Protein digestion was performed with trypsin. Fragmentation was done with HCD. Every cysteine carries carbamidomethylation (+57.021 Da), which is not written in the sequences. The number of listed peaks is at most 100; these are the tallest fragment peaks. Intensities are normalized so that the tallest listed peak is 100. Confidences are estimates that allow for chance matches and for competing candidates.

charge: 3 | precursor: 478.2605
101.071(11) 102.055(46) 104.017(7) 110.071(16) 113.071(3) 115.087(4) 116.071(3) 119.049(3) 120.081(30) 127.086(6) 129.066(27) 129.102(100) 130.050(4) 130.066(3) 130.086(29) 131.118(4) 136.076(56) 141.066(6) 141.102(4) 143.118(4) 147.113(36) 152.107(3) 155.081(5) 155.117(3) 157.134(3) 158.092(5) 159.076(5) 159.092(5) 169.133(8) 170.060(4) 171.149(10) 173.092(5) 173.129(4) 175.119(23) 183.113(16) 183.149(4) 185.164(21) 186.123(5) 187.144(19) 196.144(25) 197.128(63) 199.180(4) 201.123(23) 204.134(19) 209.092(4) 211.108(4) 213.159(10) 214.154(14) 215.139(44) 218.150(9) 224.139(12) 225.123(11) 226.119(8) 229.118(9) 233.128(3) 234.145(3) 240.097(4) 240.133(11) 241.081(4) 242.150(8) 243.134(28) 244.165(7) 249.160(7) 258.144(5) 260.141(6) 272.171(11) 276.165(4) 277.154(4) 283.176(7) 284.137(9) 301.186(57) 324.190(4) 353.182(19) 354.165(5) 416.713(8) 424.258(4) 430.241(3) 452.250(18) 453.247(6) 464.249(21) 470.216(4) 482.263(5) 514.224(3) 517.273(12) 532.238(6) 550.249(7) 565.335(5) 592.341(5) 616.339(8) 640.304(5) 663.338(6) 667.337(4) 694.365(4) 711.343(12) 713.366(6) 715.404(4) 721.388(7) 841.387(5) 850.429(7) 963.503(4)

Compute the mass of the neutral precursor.
Result 1431.760 Da; calc: (m/z − 1.00728) × 3.

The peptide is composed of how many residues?
Peptide length = 12 residues.

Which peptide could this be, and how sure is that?
QIEVLEEKYPGK [99%]

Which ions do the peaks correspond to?
101.071 = a1+, 102.055 = immonium E, 129.102 = y1-H2O+, 130.086 = y1-NH3+, 136.076 = immonium Y, 147.113 = y1+, 186.123 = y2-H2O+, 204.134 = y2+, 214.154 = a2+, 224.139 = b2-H2O+, 225.123 = b2-NH3+, 242.150 = b2+, 283.176 = y3-H2O+, 301.186 = y3+, 353.182 = b3-H2O+, 354.165 = b3-NH3+, 416.713 = y7-H2O++, 452.250 = b4-H2O+, 464.249 = y4+, 482.263 = y8++, 550.249 = EEKY internal, 565.335 = b5-H2O+, 592.341 = y5+, 721.388 = y6+, 850.429 = y7+

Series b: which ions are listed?
b2.